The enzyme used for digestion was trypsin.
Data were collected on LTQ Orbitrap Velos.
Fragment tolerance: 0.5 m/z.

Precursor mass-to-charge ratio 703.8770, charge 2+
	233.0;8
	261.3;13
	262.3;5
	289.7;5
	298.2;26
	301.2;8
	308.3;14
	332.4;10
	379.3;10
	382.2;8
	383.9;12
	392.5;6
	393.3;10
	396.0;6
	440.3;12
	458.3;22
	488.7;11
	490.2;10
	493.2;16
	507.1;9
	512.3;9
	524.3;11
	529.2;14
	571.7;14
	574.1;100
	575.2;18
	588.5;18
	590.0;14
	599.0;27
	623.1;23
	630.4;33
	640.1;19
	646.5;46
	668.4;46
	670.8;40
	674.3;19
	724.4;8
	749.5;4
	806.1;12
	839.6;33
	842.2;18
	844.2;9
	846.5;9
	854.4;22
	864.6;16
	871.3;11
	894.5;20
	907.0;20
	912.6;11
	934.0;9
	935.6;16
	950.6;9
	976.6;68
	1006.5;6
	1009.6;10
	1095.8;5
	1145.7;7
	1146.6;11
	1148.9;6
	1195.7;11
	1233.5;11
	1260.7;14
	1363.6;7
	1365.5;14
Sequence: FIGLHFFSPVDK
Estimated confidence: 99%
Alternatives: n/a
Mods: none; Calculated monoisotopic mass: 1405.7394 Da; Measured neutral mass: 1405.739 Da; Stretches of unproven order: G3-L4, F6-S8, P9-V10
Labelled peaks: 261.3 [b2], 301.2 [b3-NH3], 440.3 [y4-H2O], 458.3 [y4], 488.7 [y8 2+], 574.1 [y10 2+], 630.4 [y11 2+], 674.3 [y6-H2O], 839.6 [y7], 976.6 [y8], 1145.7 [b10], 1146.6 [y10], 1260.7 [b11]